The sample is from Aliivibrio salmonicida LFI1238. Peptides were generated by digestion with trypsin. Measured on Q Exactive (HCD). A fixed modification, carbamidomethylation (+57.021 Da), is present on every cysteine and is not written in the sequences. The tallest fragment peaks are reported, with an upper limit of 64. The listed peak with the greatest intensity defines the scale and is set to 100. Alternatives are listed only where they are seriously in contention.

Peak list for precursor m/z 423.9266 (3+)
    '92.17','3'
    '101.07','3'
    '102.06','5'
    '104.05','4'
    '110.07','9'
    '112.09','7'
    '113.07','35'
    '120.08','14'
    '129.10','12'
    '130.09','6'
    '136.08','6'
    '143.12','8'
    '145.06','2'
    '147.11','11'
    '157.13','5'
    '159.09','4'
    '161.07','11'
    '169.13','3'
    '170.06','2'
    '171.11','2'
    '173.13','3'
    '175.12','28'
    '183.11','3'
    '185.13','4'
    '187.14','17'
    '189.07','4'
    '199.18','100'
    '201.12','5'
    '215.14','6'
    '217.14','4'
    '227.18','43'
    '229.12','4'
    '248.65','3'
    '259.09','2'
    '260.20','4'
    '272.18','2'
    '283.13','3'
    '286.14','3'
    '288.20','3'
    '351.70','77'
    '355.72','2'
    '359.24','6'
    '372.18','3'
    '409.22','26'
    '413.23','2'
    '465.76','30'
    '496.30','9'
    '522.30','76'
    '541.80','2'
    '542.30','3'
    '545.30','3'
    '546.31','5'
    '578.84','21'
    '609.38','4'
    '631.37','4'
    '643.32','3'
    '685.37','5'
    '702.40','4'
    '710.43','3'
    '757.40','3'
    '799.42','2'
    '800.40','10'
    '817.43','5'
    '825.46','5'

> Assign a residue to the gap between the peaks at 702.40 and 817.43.
Taking the difference yields 115.03, in agreement with aspartate (D), residue mass 115.03.

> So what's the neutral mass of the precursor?
1268.758 Da. Working: subtract the proton mass 1.00728 from the m/z, then multiply by 3.

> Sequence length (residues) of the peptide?
It contains 12 residues.

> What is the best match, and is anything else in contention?
ILLIDGGGSLRR
How sure: high, 99%
Other candidates: none found

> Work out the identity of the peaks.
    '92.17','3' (?)
    '101.07','3' (?)
    '102.06','5' (?)
    '104.05','4' (?)
    '110.07','9' (?)
    '112.09','7' (imm(R-NH3))
    '113.07','35' (?)
    '120.08','14' (?)
    '129.10','12' (?)
    '130.09','6' (?)
    '136.08','6' (?)
    '143.12','8' (?)
    '145.06','2' (internal GS)
    '147.11','11' (?)
    '157.13','5' (?)
    '159.09','4' (?)
    '161.07','11' (?)
    '169.13','3' (?)
    '170.06','2' (?)
    '171.11','2' (?)
    '173.13','3' (internal SL-CO)
    '175.12','28' (y1)
    '183.11','3' (internal SL-H2O)
    '185.13','4' (?)
    '187.14','17' (?)
    '189.07','4' (?)
    '199.18','100' (a2)
    '201.12','5' (internal SL)
    '215.14','6' (?)
    '217.14','4' (?)
    '227.18','43' (b2)
    '229.12','4' (internal ID)
    '248.65','3' (?)
    '259.09','2' (?)
    '260.20','4' (?)
    '272.18','2' (?)
    '283.13','3' (?)
    '286.14','3' (internal IDG)
    '288.20','3' (?)
    '351.70','77' (y7++)
    '355.72','2' (?)
    '359.24','6' (?)
    '372.18','3' (?)
    '409.22','26' (y8++)
    '413.23','2' (?)
    '465.76','30' (y9++)
    '496.30','9' (?)
    '522.30','76' (y10++)
    '541.80','2' (?)
    '542.30','3' (?)
    '545.30','3' (?)
    '546.31','5' (?)
    '578.84','21' (y11++)
    '609.38','4' (?)
    '631.37','4' (?)
    '643.32','3' (?)
    '685.37','5' (y7-NH3)
    '702.40','4' (y7)
    '710.43','3' (?)
    '757.40','3' (?)
    '799.42','2' (y8-H2O)
    '800.40','10' (y8-NH3)
    '817.43','5' (y8)
    '825.46','5' (?)

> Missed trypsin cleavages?
Cleavage did not occur after R11; the total is 1.